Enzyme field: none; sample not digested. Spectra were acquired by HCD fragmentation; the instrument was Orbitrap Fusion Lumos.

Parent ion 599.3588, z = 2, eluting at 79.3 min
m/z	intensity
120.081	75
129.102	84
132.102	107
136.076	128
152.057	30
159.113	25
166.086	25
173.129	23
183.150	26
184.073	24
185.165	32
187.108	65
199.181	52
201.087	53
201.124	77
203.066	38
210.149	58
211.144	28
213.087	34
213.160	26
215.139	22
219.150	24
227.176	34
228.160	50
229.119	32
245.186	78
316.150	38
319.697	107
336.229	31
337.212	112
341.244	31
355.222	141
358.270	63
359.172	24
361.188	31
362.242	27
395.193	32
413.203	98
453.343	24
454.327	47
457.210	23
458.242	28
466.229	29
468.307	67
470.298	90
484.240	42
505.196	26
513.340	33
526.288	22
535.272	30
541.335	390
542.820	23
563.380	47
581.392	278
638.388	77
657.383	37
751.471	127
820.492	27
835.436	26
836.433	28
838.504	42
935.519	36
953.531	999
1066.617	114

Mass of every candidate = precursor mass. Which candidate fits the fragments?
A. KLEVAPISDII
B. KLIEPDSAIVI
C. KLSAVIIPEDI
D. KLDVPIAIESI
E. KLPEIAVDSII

The answer is KLEVAPISDII, option A.

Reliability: 0.99
Peak labels: 132.10 is y1; 173.13 is int. IS-CO; 183.15 is int. PI-CO; 201.12 is int. IS; 203.07 is int. SD; 211.14 is int. PI; 227.18 is y2-H2O; 229.12 is int. EV; 245.19 is y2; 316.15 is int. ISD; 319.70 is b6^2; 413.20 is int. PISD; 470.30 is b4; 513.34 is a5; 526.29 is int. PISDI; 541.34 is b5; 638.39 is b6; 657.38 is y6; 751.47 is b7; 820.49 is b8-H2O; 838.50 is b8; 935.52 is b9-H2O; 953.53 is b9; 1066.62 is b10